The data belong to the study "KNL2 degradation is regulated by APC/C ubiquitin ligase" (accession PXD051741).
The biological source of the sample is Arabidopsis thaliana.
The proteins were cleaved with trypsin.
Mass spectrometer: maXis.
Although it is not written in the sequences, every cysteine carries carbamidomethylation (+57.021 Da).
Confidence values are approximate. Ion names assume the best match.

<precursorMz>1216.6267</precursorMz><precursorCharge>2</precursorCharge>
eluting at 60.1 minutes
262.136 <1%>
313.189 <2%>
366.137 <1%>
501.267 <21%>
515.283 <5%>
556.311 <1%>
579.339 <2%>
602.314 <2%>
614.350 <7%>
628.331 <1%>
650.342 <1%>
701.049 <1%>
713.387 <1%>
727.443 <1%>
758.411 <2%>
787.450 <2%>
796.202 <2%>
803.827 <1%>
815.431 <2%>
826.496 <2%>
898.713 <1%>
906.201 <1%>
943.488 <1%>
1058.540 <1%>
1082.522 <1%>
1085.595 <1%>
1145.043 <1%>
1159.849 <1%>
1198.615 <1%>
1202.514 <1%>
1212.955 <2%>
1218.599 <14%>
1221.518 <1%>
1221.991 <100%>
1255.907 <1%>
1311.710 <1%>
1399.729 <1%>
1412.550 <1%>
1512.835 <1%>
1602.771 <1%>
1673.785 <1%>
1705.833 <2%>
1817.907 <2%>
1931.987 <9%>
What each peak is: {"y4": 501.27, "b17": 1931.99, "y5": 614.35, "b15": 1705.83, "y7": 826.50, "y10": 1198.62, "y6": 727.44, "y18-NH3++": 1058.54, "y11": 1311.71}
Putative IDs:
- SVIEEFTDSLINEEVLLPEQK (high, 90%)
Modified residues: none
Error: +0.8 ppm
Explained intensity: 22%
Bonds covered: 6 of 20
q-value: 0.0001
Precursor neutral mass: 2431.239 Da
Order not fixed by the main ion series: S1-L10, N12-E14, P18-K21